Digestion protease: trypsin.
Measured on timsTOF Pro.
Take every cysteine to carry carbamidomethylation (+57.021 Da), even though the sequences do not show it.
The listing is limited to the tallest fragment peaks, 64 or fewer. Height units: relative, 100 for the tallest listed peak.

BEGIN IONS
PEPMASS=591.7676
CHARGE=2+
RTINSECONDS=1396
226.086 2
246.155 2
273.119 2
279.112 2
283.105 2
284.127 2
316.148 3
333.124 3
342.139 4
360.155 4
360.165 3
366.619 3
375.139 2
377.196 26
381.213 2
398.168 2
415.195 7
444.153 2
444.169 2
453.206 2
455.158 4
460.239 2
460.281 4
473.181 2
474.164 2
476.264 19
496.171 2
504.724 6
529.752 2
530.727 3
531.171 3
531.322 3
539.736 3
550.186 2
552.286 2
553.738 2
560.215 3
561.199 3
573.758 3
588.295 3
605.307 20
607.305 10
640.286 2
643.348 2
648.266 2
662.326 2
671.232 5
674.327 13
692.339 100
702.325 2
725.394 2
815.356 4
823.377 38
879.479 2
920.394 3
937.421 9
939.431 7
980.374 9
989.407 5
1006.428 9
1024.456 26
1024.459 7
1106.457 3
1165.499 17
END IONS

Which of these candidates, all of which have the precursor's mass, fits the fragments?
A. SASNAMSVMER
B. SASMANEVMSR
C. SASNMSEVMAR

C fits best. Matches (b and y ions) = 4 for A, 2 for B and 9 for C.

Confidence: 99%
Peaks accounted for: {"y2": 246.155, "internal ASN": 273.119, "internal SEV": 316.148, "internal SNM": 333.124, "b4-H2O": 342.139, "b4": 360.155, "y3-NH3": 360.165, "y3": 377.196, "b5-H2O": 473.181, "b5-NH3": 474.164, "y4": 476.264, "y10-NH3^2": 539.736, "b6-H2O": 560.215, "b6-NH3": 561.199, "y5": 605.307, "y6-H2O": 674.327, "y6": 692.339, "y7": 823.377, "y8-NH3": 920.394, "y8": 937.421, "y9": 1024.456}